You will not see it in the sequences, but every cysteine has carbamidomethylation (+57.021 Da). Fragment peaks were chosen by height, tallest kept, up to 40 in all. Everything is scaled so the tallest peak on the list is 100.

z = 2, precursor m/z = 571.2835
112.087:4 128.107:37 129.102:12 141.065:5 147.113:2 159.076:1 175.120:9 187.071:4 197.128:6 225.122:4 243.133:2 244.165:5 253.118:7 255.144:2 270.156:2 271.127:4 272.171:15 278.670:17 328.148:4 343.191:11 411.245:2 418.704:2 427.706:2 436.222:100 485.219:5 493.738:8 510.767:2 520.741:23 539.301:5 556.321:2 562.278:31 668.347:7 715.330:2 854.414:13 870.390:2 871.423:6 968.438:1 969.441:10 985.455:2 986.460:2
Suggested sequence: (+42.01)-LDGEEQRPR (0.90)
Modifications: acetylation on the N-terminus
Cleavages seen: 7 of 8
Protein: Sulfite oxidase, mitochondrial (SUOX, P51687)
Residues: 475-483
Species: Homo sapiens
Order taken from the database: Q6-R7
Labelled peaks: 175.120 y1 | 272.171 y2 | 556.321 y4 | 278.670 y4++ | 343.191 y5++ | 871.423 y7 | 436.222 y7++ | 986.460 y8 | 493.738 y8++ | 271.127 b2 | 328.148 b3 | 870.390 b7 | 255.144 y2-NH3 | 411.245 y3-NH3 | 539.301 y4-NH3 | 270.156 y4-NH3++ | 668.347 y5-NH3 | 854.414 y7-NH3 | 427.706 y7-NH3++ | 968.438 y8-H2O | 969.441 y8-NH3 | 485.219 y8-NH3++ | 253.118 b2-H2O | 128.107 a1 | 243.133 a2 | 562.278 p-H2O++ | 159.076 internal GE-CO | 187.071 internal GE | 112.087 imm(R-NH3)

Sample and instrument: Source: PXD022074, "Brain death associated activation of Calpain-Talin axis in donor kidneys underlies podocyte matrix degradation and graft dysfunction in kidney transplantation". Source organism: Homo sapiens. Conditions of this sample: run type: fraction series; material: kidney cortex biopsy, pooled; fraction: gel slice 12. Cleavage enzyme: trypsin. The mass spectrometer was Q Exactive HF.